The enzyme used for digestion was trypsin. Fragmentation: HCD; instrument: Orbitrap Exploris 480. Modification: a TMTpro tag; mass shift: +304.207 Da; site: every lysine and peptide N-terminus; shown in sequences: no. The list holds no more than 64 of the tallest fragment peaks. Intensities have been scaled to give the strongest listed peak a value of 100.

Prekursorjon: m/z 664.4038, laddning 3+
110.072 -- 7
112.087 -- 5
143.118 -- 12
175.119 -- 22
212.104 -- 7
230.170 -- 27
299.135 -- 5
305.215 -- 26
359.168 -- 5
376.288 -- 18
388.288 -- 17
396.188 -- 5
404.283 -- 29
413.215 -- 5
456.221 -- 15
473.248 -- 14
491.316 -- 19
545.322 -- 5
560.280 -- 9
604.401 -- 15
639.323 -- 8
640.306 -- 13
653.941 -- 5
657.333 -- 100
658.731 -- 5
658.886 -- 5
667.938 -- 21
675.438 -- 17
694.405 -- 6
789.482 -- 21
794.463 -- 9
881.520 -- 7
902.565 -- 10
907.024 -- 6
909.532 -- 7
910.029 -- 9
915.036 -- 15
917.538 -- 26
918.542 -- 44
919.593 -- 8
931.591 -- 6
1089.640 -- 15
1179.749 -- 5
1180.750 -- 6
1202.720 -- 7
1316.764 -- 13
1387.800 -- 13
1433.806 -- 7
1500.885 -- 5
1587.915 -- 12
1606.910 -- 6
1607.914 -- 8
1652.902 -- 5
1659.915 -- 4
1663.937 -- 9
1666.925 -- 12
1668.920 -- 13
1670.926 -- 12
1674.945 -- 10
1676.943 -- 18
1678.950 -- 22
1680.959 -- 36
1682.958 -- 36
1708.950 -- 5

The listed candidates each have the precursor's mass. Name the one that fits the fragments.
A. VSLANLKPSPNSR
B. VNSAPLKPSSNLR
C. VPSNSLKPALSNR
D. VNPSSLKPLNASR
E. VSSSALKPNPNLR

A: VSLANLKPSPNSR.

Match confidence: 0.99
What each peak is:
657.333  y(6)
404.283  b(1)
305.215  tag ion
175.119  y(1)
789.482  b(5)
667.938  b(7)²⁺
491.316  b(2)
376.288  a(1)
675.438  b(4)
604.401  b(3)
456.221  y(4)-NH3
1089.640  y(7)
473.248  y(4)
1316.764  y(9)
640.306  y(6)-NH3
1387.800  y(10)
1587.915  y(12)
902.565  b(6)
794.463  y(12)²⁺
560.280  y(5)
639.323  y(6)-H2O
212.104  int. PN
1202.720  y(8)
694.405  y(10)²⁺
658.886  y(9)²⁺
658.731  p-NH3³⁺
112.087  imm(R-NH3)
359.168  y(3)-NH3
396.188  int. PSPN
545.322  y(7)²⁺
1500.885  y(11)
299.135  int. SPN